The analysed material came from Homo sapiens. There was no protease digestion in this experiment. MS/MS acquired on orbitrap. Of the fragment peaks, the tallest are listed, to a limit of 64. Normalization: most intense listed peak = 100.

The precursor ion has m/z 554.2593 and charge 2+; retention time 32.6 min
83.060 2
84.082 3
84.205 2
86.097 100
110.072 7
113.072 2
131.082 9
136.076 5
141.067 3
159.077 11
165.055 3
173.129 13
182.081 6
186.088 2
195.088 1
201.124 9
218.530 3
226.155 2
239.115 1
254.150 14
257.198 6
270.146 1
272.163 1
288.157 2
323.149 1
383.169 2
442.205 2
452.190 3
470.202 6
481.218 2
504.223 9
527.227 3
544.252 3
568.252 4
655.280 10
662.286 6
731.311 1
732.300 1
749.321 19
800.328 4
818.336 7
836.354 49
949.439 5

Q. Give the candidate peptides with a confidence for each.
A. ASISSGTHGQY
Assignment confidence: very strong
Runners-up: none

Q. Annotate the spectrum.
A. imm L/I at 86.097, imm H at 110.072, a2 at 131.082, imm Y at 136.076, b2-H2O at 141.067, b2 at 159.077, int(SI-CO) at 173.129, y1 at 182.081, int(GQ) at 186.088, int(HG) at 195.088, int(SI) at 201.124, int(TH) at 239.115, b3-H2O at 254.150, int(SIS-H2O) at 270.146, b3 at 272.163, int(SIS) at 288.157, int(HGQ) at 323.149, int(SGTH) at 383.169, y4 at 504.223, y6 at 662.286, y7-H2O at 731.311, y7-NH3 at 732.300, y7 at 749.321, y8-H2O at 818.336, y8 at 836.354, y9 at 949.439